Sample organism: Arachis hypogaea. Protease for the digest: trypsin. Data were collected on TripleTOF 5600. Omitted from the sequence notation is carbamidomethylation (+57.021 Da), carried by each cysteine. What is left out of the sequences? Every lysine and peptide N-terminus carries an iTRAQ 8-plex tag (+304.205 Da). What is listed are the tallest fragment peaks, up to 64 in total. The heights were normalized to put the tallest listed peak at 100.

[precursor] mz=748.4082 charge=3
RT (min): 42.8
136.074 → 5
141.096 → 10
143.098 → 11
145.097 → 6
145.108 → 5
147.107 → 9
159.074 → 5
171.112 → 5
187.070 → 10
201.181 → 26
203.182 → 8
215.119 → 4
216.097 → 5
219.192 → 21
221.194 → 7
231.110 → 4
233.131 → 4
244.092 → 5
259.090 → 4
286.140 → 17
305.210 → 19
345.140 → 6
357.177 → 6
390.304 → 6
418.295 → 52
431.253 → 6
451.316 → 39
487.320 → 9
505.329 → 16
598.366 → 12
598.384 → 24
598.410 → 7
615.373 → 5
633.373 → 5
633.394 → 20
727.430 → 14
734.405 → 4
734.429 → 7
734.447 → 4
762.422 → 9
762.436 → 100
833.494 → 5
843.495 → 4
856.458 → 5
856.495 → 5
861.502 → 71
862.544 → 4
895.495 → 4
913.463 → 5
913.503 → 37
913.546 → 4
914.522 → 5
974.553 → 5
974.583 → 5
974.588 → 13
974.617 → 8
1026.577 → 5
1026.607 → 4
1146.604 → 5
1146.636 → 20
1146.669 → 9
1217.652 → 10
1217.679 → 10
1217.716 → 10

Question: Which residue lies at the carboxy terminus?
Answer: Lysine, written K.

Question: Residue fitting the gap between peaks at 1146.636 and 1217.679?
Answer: The difference is 71.043, which corresponds to alanine (A), residue mass 71.037.

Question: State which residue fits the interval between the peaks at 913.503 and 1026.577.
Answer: The interval measures 113.074 and matches leucine or isoleucine (L/I), residue mass 113.084.

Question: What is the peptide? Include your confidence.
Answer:
  ISQEVLGDALGEEFK (confident, 99%)

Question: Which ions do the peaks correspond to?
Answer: internal-LG 171.11 | internal-DA 187.07 | internal-SQ 216.10 | internal-GDA 244.09 | internal-EE 259.09 | internal-LGD 286.14 | internal-SQE 345.14 | internal-QEV 357.18 | a(1)+ 390.30 | b(1)+ 418.30 | y(1)+ 451.32 | b(2)-H2O+ 487.32 | b(2)+ 505.33 | y(2)+ 598.38 | b(3)-H2O+ 615.37 | b(3)+ 633.39 | y(3)+ 727.43 | b(4)+ 762.44 | b(5)-H2O+ 843.50 | y(4)+ 856.46 | b(5)+ 861.50 | y(5)-H2O+ 895.50 | y(14)++ 913.46 | y(5)+ 913.50 | b(6)+ 974.58 | y(6)+ 1026.58 | b(8)+ 1146.64 | b(9)+ 1217.68

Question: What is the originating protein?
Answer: 40S ribosomal protein S6 (Ahy_A10g051097, A0A445BBI6), residues 32 to 46 (shared; other genes: 2).

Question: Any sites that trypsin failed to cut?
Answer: Missed cleavages: none.

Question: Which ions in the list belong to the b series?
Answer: b1, b2, b3, b4, b5, b6, b8 and b9.